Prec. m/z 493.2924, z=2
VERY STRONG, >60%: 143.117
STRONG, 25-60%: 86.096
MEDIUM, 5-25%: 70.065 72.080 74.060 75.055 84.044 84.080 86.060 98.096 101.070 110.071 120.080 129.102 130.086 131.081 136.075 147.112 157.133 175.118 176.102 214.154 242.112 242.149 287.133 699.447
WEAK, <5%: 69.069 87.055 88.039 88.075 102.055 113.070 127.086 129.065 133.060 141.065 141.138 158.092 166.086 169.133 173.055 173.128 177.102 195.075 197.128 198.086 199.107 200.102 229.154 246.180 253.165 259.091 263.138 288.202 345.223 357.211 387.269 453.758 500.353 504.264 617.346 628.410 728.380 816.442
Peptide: [+57.0215]-TQAQIVLR, 0.75; else something unlisted, 0.25
Marked peaks: 86.096 [imm(L/I)], 131.081 [a1], 72.080 [imm(V)], 175.118 [y1], 84.044 [imm(Q-NH3)], 699.447 [y6], 101.070 [imm(Q)], 74.060 [imm(T)], 287.133 [b2], 387.269 [y3], 158.092 [y1-NH3], 500.353 [y4], 288.202 [y2], 628.410 [y5]

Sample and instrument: Proteolysis: trypsin. For these spectra the fragmentation method was HCD.